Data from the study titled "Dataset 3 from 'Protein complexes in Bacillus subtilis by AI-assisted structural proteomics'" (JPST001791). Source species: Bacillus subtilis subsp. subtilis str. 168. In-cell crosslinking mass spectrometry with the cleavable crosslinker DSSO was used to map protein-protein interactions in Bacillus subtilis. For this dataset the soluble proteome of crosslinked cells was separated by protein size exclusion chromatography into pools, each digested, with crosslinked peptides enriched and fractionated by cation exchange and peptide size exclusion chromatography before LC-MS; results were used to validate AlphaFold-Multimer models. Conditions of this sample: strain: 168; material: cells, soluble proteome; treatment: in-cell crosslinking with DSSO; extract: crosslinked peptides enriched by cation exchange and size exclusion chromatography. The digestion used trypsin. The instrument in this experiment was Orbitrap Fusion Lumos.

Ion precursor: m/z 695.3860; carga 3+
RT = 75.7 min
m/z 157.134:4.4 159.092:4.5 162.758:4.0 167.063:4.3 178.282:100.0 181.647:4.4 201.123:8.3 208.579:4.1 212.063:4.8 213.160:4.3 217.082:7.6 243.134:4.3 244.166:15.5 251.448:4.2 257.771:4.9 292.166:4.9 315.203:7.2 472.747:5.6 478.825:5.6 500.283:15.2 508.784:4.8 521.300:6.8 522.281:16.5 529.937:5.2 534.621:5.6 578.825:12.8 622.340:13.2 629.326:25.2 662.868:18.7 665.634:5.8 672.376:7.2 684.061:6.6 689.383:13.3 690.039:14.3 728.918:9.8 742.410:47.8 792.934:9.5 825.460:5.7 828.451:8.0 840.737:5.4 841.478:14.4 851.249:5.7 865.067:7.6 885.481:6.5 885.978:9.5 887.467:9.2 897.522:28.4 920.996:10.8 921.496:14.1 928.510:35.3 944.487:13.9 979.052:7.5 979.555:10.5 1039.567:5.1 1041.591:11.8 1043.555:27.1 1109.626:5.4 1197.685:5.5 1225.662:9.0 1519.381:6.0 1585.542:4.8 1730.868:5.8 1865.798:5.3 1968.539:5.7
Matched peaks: 742.410: y7; 928.510: y9; 1043.555: b9; 629.326: y6; 662.868: b12-H2O++; 522.281: b9++; 244.166: y2; 500.283: y5; 841.478: y8; 921.496: b17++ isotope; 944.487: b8; 689.383: parent-H2O+++; 622.340: b11++; 578.825: b10++; 1041.591: y10; 920.996: b17++; 979.555: b9-CH4SO; 792.934: b14++; 885.978: b16++ isotope; 887.467: b7; 1225.662: b11-H2O; 201.123: int(LS); 315.203: y3; 521.300: y10++; 885.481: b16++; 472.747: b8++; 1197.685: y12; 213.160: int(VL); 243.134: int(IE)
Ranking: {"LREVM[+15.9949]IEGVLSVLEGQAPK": "confident, 98%"}
Modifications: oxidation on M5
Elemental formula: C91H158N24O29S
Backbone bonds with an ion: 10 of 18
Order not fixed by the main ion series: L1-E7, G15-Q16, P18-K19